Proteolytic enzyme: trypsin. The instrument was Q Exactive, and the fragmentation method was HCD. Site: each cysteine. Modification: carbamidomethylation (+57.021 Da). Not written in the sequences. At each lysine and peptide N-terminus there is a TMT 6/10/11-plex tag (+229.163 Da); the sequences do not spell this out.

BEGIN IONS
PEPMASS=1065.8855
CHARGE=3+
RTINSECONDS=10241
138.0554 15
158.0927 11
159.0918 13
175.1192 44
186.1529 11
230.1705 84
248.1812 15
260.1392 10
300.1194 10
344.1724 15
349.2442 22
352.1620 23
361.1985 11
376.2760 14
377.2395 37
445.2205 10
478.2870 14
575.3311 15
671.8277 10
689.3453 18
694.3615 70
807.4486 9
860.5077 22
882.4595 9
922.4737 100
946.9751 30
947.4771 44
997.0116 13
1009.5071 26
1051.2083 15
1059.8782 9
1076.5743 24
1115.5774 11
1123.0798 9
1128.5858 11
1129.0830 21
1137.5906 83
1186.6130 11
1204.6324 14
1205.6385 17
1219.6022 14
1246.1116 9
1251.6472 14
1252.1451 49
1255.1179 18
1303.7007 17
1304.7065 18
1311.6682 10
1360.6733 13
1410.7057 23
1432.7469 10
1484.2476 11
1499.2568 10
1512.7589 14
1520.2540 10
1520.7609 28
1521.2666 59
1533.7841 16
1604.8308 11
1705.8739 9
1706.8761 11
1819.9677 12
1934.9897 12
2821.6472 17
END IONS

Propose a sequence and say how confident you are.
FTTDLDSPRDLTATEVQSETALLTWR
P(correct): 99%
Lower-ranked matches: none

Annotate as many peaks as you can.
m/z 175.1192: y1
m/z 361.1985: y2
m/z 575.3311: y4
m/z 860.5077: y7
m/z 1076.5743: y9
m/z 1204.6324: y10
m/z 1303.7007: y11
m/z 1432.7469: y12
m/z 1533.7841: y13
m/z 1604.8308: y14
m/z 1705.8739: y15
m/z 1137.5906: y20^2
m/z 1251.6472: y22^2
m/z 377.2395: b1
m/z 478.2870: b2
m/z 694.3615: b4
m/z 807.4486: b5
m/z 922.4737: b6
m/z 1009.5071: b7
m/z 689.3453: b10^2
m/z 882.4595: b14^2
m/z 946.9751: b15^2
m/z 158.0927: y1-17
m/z 344.1724: y2-17
m/z 445.2205: y3-17
m/z 1186.6130: y10-18
m/z 1128.5858: y20-18^2
m/z 1129.0830: y20-17^2
m/z 1246.1116: b21-17^2
m/z 349.2442: a1
m/z 1059.8782: precursor-18^3
m/z 300.1194: int(DSP)
m/z 159.0918: immonium W
m/z 230.1705: intact tag
m/z 947.4771: b15^2 M+1
m/z 1205.6385: y10 M+1
m/z 1304.7065: y11 M+1
m/z 1706.8761: y15 M+1